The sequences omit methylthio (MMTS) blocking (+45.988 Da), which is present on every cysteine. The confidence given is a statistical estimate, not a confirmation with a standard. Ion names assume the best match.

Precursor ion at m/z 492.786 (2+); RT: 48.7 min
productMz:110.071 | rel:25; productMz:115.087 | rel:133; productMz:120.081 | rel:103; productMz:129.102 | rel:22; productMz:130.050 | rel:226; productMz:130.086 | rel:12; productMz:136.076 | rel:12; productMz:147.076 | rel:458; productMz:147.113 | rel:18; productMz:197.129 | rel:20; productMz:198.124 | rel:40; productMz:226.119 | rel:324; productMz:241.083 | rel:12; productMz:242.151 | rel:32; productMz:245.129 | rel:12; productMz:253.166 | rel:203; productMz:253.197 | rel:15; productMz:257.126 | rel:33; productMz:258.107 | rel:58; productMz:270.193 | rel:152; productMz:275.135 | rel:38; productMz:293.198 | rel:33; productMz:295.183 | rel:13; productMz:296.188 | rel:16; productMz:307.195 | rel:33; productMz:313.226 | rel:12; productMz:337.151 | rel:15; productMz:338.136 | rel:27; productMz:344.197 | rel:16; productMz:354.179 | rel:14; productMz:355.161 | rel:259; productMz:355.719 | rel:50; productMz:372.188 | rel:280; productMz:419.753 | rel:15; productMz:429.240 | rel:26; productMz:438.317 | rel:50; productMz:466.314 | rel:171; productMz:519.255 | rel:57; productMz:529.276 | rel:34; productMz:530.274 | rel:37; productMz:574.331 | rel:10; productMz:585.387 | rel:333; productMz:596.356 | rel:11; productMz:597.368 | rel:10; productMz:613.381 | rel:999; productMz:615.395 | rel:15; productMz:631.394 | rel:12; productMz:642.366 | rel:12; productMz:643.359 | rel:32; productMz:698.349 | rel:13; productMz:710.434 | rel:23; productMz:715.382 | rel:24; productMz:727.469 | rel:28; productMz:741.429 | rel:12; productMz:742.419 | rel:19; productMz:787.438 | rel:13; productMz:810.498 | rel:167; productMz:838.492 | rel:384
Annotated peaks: immonium F (120.081), y1-17 (130.050), y1 (147.076), internal-PV (197.129), internal-PQ-28 (198.124), internal-PQ (226.119), internal-FP (245.129), b2-17 (253.166), y2-18 (257.126), y2-17 (258.107), b2 (270.193), y2 (275.135), b5^2 (307.195), internal-PVF (344.197), y3-18 (354.179), y3-17 (355.161), b6^2 (355.719), y3 (372.188), b7^2 (419.753), a4 (438.317), b4 (466.314), y4 (519.255), a5 (585.387), b5-17 (596.356), b5 (613.381), y6-17 (698.349), b6 (710.434), y6 (715.382), a7 (810.498), b7 (838.492)
Sequence: IRPVFPQQ
Estimated probability: 99%
Other possibilities: none close
Modifications: none
Chemical formula: C46H73N13O11
Calculated mass: 983.5553 Da
Backbone bonds with an ion: 5 of 7
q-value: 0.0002
From protein: Fibrinogen beta chain (Fgb, P14480)
Residues: 472-479
Neutral mass: 983.557 Da
Stretches of unproven order: I1-R2, P3-V4

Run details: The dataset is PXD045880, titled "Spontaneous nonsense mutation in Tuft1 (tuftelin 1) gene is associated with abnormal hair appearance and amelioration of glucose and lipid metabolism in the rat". Organism of origin: Rattus norvegicus. Digestion of the proteins employed trypsin. Spectra were acquired by HCD fragmentation; the instrument was Orbitrap Exploris 480.